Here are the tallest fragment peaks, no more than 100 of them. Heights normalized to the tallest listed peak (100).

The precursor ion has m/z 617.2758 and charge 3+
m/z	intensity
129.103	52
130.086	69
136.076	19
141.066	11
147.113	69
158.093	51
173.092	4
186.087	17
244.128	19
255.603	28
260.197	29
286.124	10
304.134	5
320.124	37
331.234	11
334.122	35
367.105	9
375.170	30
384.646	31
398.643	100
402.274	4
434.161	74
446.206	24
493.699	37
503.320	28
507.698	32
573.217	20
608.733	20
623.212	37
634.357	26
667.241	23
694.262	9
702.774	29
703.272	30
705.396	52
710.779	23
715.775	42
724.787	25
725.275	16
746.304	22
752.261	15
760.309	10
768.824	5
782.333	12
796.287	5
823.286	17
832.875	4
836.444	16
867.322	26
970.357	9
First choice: NATNVEEAFMAMTAAIK plus a calcium ion in place of two protons (+37.947 Da), site not determined, 90%
Measured neutral mass: 1848.806 Da
Peak assignments: 147.113 y(1), 260.197 y(2), 331.234 y(3), 402.274 y(4), 503.320 y(5), 634.357 y(6), 705.396 y(7), 836.444 y(8), 782.333 y(14)++, 832.875 y(15)++, 186.087 b(2), 667.241 b(6), 796.287 b(7), 867.322 b(8), 129.103 y(1)-H2O, 130.086 y(1)-NH3, 158.093 a(2), 244.128 TAA internal, 286.124 AMT-H2O internal, 304.134 AMT internal, 375.170 AMTA internal

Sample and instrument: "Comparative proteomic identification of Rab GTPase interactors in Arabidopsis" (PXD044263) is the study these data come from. The sample originates from Arabidopsis thaliana. Recorded for this sample: strain: Col-0; material: roots; treatment: naphthyl acetic acid; dose: 5 µM; time: 3 days after treatment (17 days growth); medium: 0.3x Murashige and Skoog, 1% sucrose, liquid; extract: anti-GFP co-immunoprecipitation of crosslinked microsomes. The peptides result from digestion with trypsin. Acquisition instrument: Q Exactive.